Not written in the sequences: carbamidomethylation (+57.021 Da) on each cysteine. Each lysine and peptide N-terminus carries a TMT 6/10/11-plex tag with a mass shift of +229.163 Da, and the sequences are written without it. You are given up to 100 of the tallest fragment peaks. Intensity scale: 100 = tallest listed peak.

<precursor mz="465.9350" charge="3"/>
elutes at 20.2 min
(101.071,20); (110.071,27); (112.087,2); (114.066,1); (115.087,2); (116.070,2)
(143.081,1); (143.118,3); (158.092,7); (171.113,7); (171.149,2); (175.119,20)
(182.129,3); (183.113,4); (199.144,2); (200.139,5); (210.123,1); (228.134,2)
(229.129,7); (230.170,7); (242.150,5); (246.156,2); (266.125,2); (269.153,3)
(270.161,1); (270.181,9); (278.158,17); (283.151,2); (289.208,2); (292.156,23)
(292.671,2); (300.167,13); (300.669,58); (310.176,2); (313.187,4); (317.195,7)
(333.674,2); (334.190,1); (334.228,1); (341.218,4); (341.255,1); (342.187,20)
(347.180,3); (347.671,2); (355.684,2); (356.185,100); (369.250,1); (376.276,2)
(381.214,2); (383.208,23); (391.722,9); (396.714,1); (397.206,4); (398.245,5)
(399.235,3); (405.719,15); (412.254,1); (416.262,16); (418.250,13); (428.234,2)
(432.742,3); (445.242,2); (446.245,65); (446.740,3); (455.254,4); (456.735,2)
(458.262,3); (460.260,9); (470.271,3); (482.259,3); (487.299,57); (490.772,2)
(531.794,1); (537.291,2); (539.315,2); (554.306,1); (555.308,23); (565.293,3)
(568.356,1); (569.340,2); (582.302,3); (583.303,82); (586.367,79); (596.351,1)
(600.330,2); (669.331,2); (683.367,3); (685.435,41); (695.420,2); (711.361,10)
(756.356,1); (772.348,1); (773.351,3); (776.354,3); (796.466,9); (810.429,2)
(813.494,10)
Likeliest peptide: SEHQVVAVAAR, 0.99
Modifications: only the fixed ones | Monoisotopic mass: 1394.7833 Da | Error: -0.1 ppm | Share of listed intensity explained: 79% | Bond coverage: 9 of 10 | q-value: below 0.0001 | Protein: Trans-1,2-dihydrobenzene-1,2-diol dehydrogenase (BAX, A0ABI7Y9R1) | Protein positions: 27-37 | Protein's organism: Felis catus | Stretches of unproven order: S1-E2
Fragment assignments: b4++ 356.19, b3 583.30, y6 586.37, b2 446.25, y5 487.30, y7 685.44, imm(H) 110.07, a3 555.31, b3++ 292.16, imm(Q) 101.07, y1 175.12, y4 416.26, b5++ 405.72, y3-NH3 300.17, a2 418.25, y8 813.49, b4 711.36, y8-NH3 796.47, int VVA 270.18, precursor-NH3+++ 460.26, y1-NH3 158.09, y3 317.20, y2-NH3 229.13, tag ion 230.17, int VA 171.11, int AVA 242.15, int QV-CO 200.14, b5-NH3++ 397.21, b6++ 455.25, int AVAA 313.19, int VAVA 341.22, int VA-CO 143.12, y4-NH3 399.24, b7-NH3++ 482.26, a4 683.37, b6-NH3++ 446.74, b4-H2O++ 347.18, b3-H2O 565.29, y5-NH3 470.27, y2 246.16, int VV-CO 171.15, b7++ 490.77, int VV 199.14, b2-H2O 428.23, int AA-CO 115.09, b3-H2O++ 283.15, int QV 228.13, b4-NH3++ 347.67, a1 289.21, int HQ 266.13, imm(R-NH3) 112.09, y6-NH3 569.34, b5 810.43, int AA 143.08, int VVAV 369.25, b8-NH3++ 531.79, b5-H2O++ 396.71

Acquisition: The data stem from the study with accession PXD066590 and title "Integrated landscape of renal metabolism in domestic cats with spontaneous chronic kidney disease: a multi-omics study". Derived from Felis catus. Experimental condition: material: kidney medulla. Digestion was done with trypsin. The instrument was Orbitrap Fusion Lumos.